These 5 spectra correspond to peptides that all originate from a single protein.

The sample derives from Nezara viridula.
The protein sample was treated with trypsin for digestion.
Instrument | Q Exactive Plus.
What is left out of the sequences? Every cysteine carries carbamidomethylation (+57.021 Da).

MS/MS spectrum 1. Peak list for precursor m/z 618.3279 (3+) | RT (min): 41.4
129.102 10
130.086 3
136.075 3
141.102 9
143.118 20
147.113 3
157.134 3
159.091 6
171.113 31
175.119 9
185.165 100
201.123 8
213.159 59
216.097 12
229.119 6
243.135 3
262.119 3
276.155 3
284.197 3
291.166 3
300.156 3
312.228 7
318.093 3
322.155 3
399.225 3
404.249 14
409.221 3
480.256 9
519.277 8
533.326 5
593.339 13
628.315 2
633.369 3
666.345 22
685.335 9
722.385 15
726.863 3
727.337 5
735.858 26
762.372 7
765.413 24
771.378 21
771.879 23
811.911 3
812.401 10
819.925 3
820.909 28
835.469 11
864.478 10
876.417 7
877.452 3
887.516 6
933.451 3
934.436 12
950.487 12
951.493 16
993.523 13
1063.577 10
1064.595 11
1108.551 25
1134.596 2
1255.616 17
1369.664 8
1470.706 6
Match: VLVATNFDEVVFDKEK - 99%
Matched peaks:
ion	m/z
y1-H2O	129.102
y1-NH3	130.086
int VA-CO	143.118
y1	147.113
int VA	171.113
a2	185.165
int EV-CO	201.123
b2	213.159
int TN	216.097
int EV	229.119
int NF	262.119
y2	276.155
int LVA	284.197
b3	312.228
y3	404.249
y4	519.277
y10 2+	628.315
y5	666.345
y11 2+	685.335
y12 2+	735.858
y13-H2O 2+	762.372
y6	765.413
y13 2+	771.378
y13 2+ isotope	771.879
y14-H2O 2+	811.911
y14-NH3 2+	812.401
y14 2+	820.909
y7	864.478
y15 2+	877.452
y8	993.523
y9	1108.551
y10	1255.616
y11	1369.664
y12	1470.706

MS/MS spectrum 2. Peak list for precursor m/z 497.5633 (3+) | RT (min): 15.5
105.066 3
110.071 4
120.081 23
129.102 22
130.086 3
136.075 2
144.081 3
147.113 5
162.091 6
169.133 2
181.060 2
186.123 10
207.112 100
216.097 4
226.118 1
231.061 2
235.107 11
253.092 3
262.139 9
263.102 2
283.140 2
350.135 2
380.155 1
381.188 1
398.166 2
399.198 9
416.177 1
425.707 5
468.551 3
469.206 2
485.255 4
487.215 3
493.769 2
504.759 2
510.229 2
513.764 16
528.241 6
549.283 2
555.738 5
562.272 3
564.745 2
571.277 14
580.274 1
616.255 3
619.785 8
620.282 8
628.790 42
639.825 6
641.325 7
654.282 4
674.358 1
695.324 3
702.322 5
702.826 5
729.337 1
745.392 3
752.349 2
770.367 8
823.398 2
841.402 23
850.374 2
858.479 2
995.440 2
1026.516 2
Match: SFDDGKAEIEHDK - 99%
Matched peaks:
ion	m/z
H immonium	110.071
F immonium	120.081
y1-H2O	129.102
y1-NH3	130.086
y1	147.113
int GK	186.123
a2	207.112
int DD	231.061
b2	235.107
int HD	253.092
y2	262.139
int FD	263.102
b3	350.135
y3-H2O	381.188
y3	399.198
int DDGK	416.177
y12 3+	468.551
y8 2+	485.255
y9-H2O 2+	504.759
y4-H2O	510.229
y9 2+	513.764
y4	528.241
y10-H2O 2+	562.272
y10 2+	571.277
y11-H2O 2+	619.785
y11-NH3 2+	620.282
y11 2+	628.790
y5	641.325
y12 2+	702.322
y12 2+ isotope	702.826
y6	770.367
y7-H2O	823.398
y7	841.402
y9	1026.516

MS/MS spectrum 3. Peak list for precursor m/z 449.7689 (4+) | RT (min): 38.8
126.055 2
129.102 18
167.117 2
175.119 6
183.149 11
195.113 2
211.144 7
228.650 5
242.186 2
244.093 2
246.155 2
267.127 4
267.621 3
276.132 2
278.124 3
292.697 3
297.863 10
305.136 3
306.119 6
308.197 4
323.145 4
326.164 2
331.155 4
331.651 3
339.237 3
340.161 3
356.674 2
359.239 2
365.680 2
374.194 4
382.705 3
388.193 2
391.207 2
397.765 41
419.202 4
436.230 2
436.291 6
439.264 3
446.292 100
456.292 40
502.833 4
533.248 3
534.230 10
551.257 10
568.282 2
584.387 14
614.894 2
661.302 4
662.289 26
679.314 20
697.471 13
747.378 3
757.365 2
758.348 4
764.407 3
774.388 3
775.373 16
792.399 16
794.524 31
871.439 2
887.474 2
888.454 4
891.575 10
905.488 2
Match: QGHLDQLLPPLKPLAR - 99%
Matched peaks:
ion	m/z
int PP-CO	167.117
y1	175.119
int LP-CO	183.149
int PP	195.113
int LP	211.144
y4 2+	228.650
int LK	242.186
int DQ	244.093
y2	246.155
b5-H2O 2+	267.127
b5-NH3 2+	267.621
b5 2+	276.132
y5 2+	292.697
y8 3+	297.863
b3-H2O	305.136
b3-NH3	306.119
int LPP	308.197
b3	323.145
b6-H2O 2+	331.155
b6-NH3 2+	331.651
int PLK	339.237
b6 2+	340.161
y3	359.239
b7-NH3 2+	388.193
y7 2+	397.765
b4-NH3	419.202
b4	436.230
int PPLK	436.291
y4-NH3	439.264
y8 2+	446.292
y4	456.292
y9 2+	502.833
b5-H2O	533.248
b5-NH3	534.230
b5	551.257
y5	584.387
y11-NH3 2+	614.894
b6-H2O	661.302
b6-NH3	662.289
b6	679.314
y6	697.471
a7	764.407
b7-H2O	774.388
b7-NH3	775.373
b7	792.399
y7	794.524
b8-H2O	887.474
b8-NH3	888.454
y8	891.575
b8	905.488

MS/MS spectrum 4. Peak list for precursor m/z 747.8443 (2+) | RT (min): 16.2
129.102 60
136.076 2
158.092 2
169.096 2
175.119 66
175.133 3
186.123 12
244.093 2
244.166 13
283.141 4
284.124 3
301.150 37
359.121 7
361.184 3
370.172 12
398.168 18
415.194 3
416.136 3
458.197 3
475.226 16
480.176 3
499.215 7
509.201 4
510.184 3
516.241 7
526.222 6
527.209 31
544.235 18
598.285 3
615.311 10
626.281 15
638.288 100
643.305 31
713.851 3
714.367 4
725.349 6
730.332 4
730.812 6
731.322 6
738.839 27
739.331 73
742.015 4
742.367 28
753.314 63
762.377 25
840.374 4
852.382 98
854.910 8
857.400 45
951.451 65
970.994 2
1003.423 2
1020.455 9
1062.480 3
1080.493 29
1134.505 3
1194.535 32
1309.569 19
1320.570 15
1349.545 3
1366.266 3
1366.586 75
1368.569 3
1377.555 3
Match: KGDNEVVDYNADR - 99%
Matched peaks:
ion	m/z
Y immonium	136.076
y1-NH3	158.092
b2-NH3	169.096
y1	175.119
b2	186.123
int NE	244.093
b3-H2O	283.141
b3-NH3	284.124
b3	301.150
int DNE	359.121
y3	361.184
b4-NH3	398.168
b4	415.194
y4-NH3	458.197
y4	475.226
a5	516.241
b5-H2O	526.222
b5-NH3	527.209
b5	544.235
a6	615.311
b6-NH3	626.281
y5	638.288
b6	643.305
b7-NH3	725.349
precursor-H2O 2+	738.839
precursor-NH3 2+	739.331
b7	742.367
y6	753.314
b8-NH3	840.374
y7	852.382
b8	857.400
y8	951.451
b9	1020.455
y9-H2O	1062.480
y9	1080.493
b10	1134.505
y10	1194.535
y11	1309.569
b12	1320.570
y12	1366.586

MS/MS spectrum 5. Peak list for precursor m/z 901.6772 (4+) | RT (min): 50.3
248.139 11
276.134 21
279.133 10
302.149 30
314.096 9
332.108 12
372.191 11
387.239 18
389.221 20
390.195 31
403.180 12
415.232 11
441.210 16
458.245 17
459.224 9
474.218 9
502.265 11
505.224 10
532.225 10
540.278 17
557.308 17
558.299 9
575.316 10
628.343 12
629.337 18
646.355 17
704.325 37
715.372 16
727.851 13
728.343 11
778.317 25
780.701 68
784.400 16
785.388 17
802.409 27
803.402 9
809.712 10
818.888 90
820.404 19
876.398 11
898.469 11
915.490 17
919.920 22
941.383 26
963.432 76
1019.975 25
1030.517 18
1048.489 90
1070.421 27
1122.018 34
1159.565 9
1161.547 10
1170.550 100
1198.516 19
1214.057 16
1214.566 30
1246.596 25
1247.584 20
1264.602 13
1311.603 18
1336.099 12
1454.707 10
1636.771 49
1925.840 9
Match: QFISVASSIDESPFGISSDPEVLKEYGSEDGEGK - 99%
Matched peaks:
ion	m/z
a2	248.139
b2	276.134
int PFG	302.149
int DES-H2O	314.096
int DES	332.108
b3-NH3	372.191
b3	389.221
y4	390.195
int SSID	403.180
int PFGI	415.232
b4-H2O	458.245
b4-NH3	459.224
int PFGIS	502.265
y5	505.224
b5-H2O	557.308
b5-NH3	558.299
b5	575.316
b6-H2O	628.343
b6-NH3	629.337
b6	646.355
b7-H2O	715.372
y8	778.317
y22 3+	780.701
b8-H2O	802.409
b8-NH3	803.402
y23 3+	809.712
y15 2+	818.888
y16 2+	876.398
b9-H2O	915.490
y17 2+	919.920
y9	941.383
y18 2+	963.432
y19 2+	1019.975
b10-H2O	1030.517
y20 2+	1048.489
y10	1070.421
y21 2+	1122.018
b11-H2O	1159.565
y22-H2O 2+	1161.547
y22 2+	1170.550
y11	1198.516
y23 2+	1214.057
y23 2+ isotope	1214.566
b12-H2O	1246.596
b12-NH3	1247.584
b12	1264.602
y12	1311.603
y25 2+	1336.099
y15	1636.771
y18	1925.840

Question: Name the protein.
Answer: Protein disulfide-isomerase (NEZAVI_LOCUS9495, A0A9P0HDX3).

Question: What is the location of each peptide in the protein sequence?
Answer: QFISVASSIDESPFGISSDPEVLKEYGSEDGEGK (168-201), SFDDGKAEIEHDK (207-219), QGHLDQLLPPLKPLAR (266-281), VLVATNFDEVVFDKEK (372-387), KGDNEVVDYNADR (449-461).

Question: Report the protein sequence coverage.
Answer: 18% of the protein: 92 of 505 residues.